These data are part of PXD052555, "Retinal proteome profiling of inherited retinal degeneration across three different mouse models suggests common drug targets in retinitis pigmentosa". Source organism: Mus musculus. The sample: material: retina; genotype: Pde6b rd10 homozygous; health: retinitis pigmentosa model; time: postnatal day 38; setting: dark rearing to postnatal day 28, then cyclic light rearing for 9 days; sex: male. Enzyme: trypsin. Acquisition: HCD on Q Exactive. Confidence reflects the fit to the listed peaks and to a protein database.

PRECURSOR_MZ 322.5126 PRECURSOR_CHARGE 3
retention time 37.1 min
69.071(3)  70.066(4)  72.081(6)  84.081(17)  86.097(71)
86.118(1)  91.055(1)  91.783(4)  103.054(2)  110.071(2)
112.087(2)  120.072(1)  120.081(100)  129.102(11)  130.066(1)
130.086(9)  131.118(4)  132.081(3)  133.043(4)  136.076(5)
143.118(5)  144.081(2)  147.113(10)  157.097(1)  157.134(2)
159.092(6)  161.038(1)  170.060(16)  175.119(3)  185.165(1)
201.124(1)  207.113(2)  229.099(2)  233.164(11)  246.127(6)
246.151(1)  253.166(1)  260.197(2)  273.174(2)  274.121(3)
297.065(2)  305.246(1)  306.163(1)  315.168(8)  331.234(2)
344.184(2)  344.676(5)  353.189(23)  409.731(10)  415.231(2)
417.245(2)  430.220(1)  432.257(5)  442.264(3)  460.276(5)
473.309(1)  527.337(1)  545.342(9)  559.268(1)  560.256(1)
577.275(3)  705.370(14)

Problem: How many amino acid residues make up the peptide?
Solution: It has 7 residues.

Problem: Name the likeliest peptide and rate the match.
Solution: {"FIC(+57.02)IREK": 0.99}

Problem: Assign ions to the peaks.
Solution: 147.113 is y1 | 432.257 is y3 | 545.342 is y4 | 273.174 is y4^2 | 705.370 is y5 | 353.189 is y5^2 | 409.731 is y6^2 | 129.102 is y1-H2O | 130.086 is y1-NH3 | 130.066 is y2-NH3^2 | 415.231 is y3-NH3 | 344.184 is y5-H2O^2 | 344.676 is y5-NH3^2 | 233.164 is a2 | 246.127 is internal IC(+57.02)-CO | 274.121 is internal IC(+57.02) | 430.220 is internal C(+57.02)IR | 559.268 is internal C(+57.02)IRE | 84.081 is immonium K-NH3 | 86.097 is immonium L/I | 112.087 is immonium R-NH3 | 120.081 is immonium F | 133.043 is immonium C(cam)

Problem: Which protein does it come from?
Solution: Clathrin heavy chain 1 (Cltc, Q68FD5), residues 37 to 43; it is shared, with other genes numbering 1.

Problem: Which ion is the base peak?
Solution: That's immonium F at m/z 120.081, in other words the immonium ion of phenylalanine.

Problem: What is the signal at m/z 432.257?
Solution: m/z 432.257 is assigned as y3, that is, the last 3 residues (REK), charge 1+.